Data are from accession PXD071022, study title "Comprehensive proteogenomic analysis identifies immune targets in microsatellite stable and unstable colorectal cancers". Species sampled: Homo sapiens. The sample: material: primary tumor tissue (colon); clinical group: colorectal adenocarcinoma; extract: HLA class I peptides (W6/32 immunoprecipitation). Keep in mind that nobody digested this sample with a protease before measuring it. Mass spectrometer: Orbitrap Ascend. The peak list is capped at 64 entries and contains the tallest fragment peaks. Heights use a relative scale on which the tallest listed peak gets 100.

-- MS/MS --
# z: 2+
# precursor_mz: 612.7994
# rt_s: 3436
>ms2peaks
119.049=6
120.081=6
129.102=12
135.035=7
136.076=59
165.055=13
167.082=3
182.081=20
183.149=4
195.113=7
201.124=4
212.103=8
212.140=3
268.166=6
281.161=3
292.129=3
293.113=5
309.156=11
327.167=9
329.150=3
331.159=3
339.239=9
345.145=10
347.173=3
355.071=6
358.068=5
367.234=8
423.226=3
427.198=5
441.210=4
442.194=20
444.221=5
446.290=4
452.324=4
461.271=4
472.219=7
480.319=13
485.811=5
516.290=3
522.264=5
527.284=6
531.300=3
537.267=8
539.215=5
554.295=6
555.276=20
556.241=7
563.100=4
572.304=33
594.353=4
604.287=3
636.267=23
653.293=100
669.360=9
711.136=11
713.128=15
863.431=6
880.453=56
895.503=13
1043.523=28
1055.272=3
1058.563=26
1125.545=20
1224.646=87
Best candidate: KSDLQPPNYY
Confidence in the match: 98%
PTMs: none
Monoisotopic mass: 1223.5823 Da
Precursor error: +1.6 ppm
Explained intensity: 52%
Bond coverage: 5 of 9
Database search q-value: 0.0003
Source protein: TOM1-like protein 1 (TOM1L1, O75674)
Observed mass: 1223.584 Da
Fragment matches:
y1 182.08
y2 345.15
y4 556.24
y5 653.29
b3 331.16
b5 572.30
b6 669.36
b8 880.45
b9 1043.52
b9^2 522.26
y4-17 539.22
y5-17 636.27
b5-18 554.30
b5-17 555.28
b8-17 863.43
precursor-17^2 604.29
internal PP 195.11
internal PN 212.10
internal PPN 309.16
internal PPNY 472.22
imm Y 136.08